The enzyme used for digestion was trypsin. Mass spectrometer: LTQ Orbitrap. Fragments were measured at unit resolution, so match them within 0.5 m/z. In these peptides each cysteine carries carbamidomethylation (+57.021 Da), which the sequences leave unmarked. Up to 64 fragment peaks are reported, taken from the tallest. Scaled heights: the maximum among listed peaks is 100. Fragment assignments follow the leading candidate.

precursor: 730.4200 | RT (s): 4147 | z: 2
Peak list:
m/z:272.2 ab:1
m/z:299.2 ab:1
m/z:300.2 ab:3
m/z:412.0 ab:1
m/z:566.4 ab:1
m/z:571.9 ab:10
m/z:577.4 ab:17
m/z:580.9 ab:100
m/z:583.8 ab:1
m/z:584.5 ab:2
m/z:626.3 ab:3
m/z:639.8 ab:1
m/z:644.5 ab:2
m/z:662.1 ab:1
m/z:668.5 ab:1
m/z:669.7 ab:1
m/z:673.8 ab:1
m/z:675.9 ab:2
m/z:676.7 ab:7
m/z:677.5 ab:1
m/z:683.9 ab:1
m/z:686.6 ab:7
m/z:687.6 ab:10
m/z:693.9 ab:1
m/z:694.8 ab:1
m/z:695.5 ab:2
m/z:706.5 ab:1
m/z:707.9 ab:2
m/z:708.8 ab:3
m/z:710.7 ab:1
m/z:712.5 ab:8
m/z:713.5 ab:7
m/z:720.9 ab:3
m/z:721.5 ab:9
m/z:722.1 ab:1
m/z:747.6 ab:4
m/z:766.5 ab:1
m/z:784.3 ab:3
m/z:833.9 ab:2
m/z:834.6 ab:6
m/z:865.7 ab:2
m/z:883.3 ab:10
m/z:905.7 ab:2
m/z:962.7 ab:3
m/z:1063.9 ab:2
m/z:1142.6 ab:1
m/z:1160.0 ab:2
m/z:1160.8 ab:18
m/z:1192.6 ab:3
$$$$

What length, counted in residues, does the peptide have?
Number of residues: 14.

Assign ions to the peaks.
300.2 [b2]; 571.9 [y12-18(2+)]; 577.4 [y5]; 580.9 [y12(2+)]; 626.3 [b6]; 676.7 [y6]; 677.5 [y6 13C]; 721.5 [prec-18(2+)]; 747.6 [y7]; 784.3 [b8]; 834.6 [y8]; 883.3 [b9]; 1160.8 [y12]; 1192.6 [b12]

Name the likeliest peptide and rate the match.
LWPTGASAVPLVSR[Label:13C(6)]
Confidence: 99%

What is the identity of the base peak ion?
Ion: y12(2+). m/z: 580.9. Corresponds to the last 12 residues (PTGASAVPLVSR), charge 2+.

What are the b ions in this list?
b2, b6, b8, b9 and b12.